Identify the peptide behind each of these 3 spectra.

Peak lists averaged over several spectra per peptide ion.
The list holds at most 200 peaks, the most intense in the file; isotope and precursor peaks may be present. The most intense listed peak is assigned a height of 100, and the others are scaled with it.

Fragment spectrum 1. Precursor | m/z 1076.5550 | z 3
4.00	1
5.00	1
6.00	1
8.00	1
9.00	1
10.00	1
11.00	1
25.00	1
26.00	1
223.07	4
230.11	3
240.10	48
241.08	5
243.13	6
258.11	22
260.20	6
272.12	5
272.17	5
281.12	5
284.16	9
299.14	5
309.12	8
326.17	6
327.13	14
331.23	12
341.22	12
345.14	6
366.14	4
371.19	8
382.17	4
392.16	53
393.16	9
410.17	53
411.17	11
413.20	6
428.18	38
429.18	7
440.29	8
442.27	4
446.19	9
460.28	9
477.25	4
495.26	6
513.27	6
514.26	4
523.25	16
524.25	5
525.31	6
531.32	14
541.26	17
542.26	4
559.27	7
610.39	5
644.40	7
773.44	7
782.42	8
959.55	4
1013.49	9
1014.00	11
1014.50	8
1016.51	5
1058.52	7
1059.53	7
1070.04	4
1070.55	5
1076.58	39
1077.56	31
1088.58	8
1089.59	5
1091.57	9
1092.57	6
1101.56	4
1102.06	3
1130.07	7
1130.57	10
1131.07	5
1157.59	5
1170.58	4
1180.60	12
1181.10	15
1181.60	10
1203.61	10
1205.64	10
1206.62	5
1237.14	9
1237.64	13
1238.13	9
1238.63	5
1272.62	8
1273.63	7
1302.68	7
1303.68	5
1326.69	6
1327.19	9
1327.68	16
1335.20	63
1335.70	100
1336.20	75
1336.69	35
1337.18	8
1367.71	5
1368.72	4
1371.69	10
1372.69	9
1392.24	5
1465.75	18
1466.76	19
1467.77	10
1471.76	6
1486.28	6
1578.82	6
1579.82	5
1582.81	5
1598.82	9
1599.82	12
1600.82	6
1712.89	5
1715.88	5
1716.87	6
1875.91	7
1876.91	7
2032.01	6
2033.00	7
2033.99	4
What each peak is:
- y(2), 260.20
- y(3), 331.23
- y(4), 460.28
- y(5), 531.32
- y(6), 644.40
- y(7), 773.44
- y(9), 959.55
- y(10), 1088.58
- y(11), 1203.61
- y(12), 1302.68
- y(13), 1465.75
- y(14), 1578.82
- y(15), 1715.88
- y(16), 1875.91
- y(18), 2032.01
- y(18) 2+, 1016.51
- y(20) 2+, 1101.56
- y(21) 2+, 1130.07
- y(22) 2+, 1180.60
- y(23) 2+, 1237.14
- y(25) 2+, 1335.20
- b(2), 258.11
- b(3), 345.14
- b(4), 446.19
- b(5), 559.27
- y(25)-NH3 2+, 1326.69
- b(2)-H2O, 240.10
- b(2)-NH3, 241.08
- b(3)-H2O, 327.13
- b(4)-H2O, 428.18
- b(5)-H2O, 541.26
- a(2), 230.11
- internal EI, 243.13
- internal AEA, 272.12
- internal PVITGG, 525.31
- b(4)-H2O 13C, 429.18
- b(5)-H2O 13C, 542.26
- y(10) 13C, 1089.59
- y(20) 2+ 13C, 1102.06
- y(21) 2+ 13C, 1130.57
- y(21) 2+ 13C2, 1131.07
- y(22) 2+ 13C, 1181.10
- y(22) 2+ 13C2, 1181.60
- y(23) 2+ 13C, 1237.64
- y(23) 2+ 13C2, 1238.13
- y(23) 2+ 13C3, 1238.63
- y(12) 13C, 1303.68
- y(25)-NH3 2+ 13C, 1327.19
- y(25)-NH3 2+ 13C2, 1327.68
- y(25) 2+ 13C, 1335.70
- y(25) 2+ 13C2, 1336.20
- y(25) 2+ 13C3, 1336.69
- y(13) 13C, 1466.76
- y(13) 13C2, 1467.77
- y(14) 13C, 1579.82
- y(15) 13C, 1716.87
- y(16) 13C, 1876.91
- y(18) 13C, 2033.00
- y(18) 13C2, 2033.99
Peptide candidates:
1. EQSTIPVITGGIGVC[+57.0215]HIYVDESVEIAEALK | 0.99
Share of listed intensity explained: 60%

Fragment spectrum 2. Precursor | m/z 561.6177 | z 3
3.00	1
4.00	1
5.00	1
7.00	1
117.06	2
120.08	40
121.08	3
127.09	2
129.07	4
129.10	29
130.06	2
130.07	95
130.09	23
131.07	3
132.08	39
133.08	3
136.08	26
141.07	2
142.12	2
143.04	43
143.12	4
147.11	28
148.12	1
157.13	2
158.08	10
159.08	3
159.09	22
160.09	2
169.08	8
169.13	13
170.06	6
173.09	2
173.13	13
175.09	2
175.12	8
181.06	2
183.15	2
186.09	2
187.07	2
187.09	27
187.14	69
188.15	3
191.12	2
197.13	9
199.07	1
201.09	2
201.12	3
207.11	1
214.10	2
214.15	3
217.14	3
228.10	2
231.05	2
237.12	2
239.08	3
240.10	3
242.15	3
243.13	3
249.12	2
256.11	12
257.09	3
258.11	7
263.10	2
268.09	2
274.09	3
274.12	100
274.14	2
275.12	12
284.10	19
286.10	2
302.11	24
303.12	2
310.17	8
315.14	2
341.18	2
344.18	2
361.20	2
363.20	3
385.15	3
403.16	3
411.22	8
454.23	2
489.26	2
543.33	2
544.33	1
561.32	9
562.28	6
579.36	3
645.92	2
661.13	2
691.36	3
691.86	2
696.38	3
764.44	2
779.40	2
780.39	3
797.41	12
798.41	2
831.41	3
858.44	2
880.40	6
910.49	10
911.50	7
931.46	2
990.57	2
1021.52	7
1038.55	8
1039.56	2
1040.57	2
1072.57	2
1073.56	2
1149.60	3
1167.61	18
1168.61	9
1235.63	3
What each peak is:
- y(1), 147.11
- y(2), 310.17
- y(3), 411.22
- y(6), 797.41
- y(7), 910.49
- y(8), 1038.55
- y(9), 1167.61
- y(11) 2+, 691.36
- b(2), 302.11
- b(3), 403.16
- y(1)-H2O, 129.10
- y(1)-NH3, 130.09
- y(6)-H2O, 779.40
- y(6)-NH3, 780.39
- y(8)-NH3, 1021.52
- y(9)-H2O, 1149.60
- b(2)-H2O, 284.10
- b(3)-H2O, 385.15
- a(2), 274.12
- internal TIE, 344.18
- Imm-Y, 136.08
- Imm-W, 159.09
- y(1) 13C, 148.12
- Imm-W 13C, 160.09
- a(2) 13C, 275.12
- b(2) 13C, 303.12
- y(11) 2+ 13C, 691.86
- y(6) 13C, 798.41
- y(7) 13C, 911.50
- y(8) 13C, 1039.56
- y(8) 13C2, 1040.57
- y(9) 13C, 1168.61
Peptide candidates:
1. DWTIEQITRETYK | 0.99
Share of listed intensity explained: 42%

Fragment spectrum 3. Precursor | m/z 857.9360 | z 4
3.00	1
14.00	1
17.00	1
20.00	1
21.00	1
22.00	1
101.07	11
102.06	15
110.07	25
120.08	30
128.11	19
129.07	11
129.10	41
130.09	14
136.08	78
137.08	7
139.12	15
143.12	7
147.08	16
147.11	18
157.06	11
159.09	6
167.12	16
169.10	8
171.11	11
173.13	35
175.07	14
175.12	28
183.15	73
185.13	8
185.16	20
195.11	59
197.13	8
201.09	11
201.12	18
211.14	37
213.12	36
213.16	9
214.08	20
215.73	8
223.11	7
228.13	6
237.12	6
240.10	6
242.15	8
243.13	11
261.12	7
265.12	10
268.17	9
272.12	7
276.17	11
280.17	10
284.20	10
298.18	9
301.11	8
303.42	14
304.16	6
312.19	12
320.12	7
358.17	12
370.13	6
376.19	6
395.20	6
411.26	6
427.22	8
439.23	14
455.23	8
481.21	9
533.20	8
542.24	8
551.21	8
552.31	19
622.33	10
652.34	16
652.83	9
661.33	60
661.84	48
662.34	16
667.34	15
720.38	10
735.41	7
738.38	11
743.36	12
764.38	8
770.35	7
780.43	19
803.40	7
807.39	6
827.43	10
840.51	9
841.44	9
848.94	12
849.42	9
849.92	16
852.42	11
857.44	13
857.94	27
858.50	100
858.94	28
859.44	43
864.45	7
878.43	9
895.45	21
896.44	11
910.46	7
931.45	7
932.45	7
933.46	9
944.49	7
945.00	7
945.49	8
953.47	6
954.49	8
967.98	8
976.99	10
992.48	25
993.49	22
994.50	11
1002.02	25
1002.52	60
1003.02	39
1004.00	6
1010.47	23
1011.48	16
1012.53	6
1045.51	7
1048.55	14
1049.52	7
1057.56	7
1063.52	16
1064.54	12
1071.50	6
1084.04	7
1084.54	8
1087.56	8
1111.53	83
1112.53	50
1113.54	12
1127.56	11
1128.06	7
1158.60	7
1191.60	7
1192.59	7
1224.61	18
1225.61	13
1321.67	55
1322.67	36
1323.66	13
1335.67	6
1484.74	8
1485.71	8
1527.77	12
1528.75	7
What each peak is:
- y(1), 175.12
- y(2), 276.17
- y(3), 439.23
- y(4), 552.31
- y(5), 667.34
- y(6), 780.43
- y(7), 895.45
- y(8), 1010.47
- y(9), 1111.53
- y(10), 1224.61
- y(11), 1321.67
- y(11) 2+, 661.33
- y(12), 1484.74
- y(17) 3+, 652.34
- y(22) 3+, 827.43
- b(18) 2+, 944.49
- y(7)-NH3, 878.43
- y(8)-H2O, 992.48
- y(11)-NH3 2+, 652.83
- b(20)-H2O 2+, 1045.51
- precursor 4+, 857.94
- internal PIT, 312.19
- internal PITD, 427.22
- Imm-Q, 101.07
- Imm-Y, 136.08
- Imm-Y 13C, 137.08
- y(11) 2+ 13C, 661.84
- y(11) 2+ 13C2, 662.34
- y(7) 13C, 896.44
- b(18) 2+ 13C, 945.00
- b(18) 2+ 13C2, 945.49
- y(8)-H2O 13C, 993.49
- y(8)-H2O 13C2, 994.50
- y(8) 13C, 1011.48
- y(9) 13C, 1112.53
- y(9) 13C2, 1113.54
- y(10) 13C, 1225.61
- y(11) 13C, 1322.67
- y(11) 13C2, 1323.66
Peptide candidates:
1. DN[+0.9840]IN[+0.9840]GAYKAQGVQLTAKLGYPITDDLDIYTR | 0.98
Share of listed intensity explained: 36%

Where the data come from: Taxonomy: Escherichia coli. The technique used to fragment the peptides was HCD.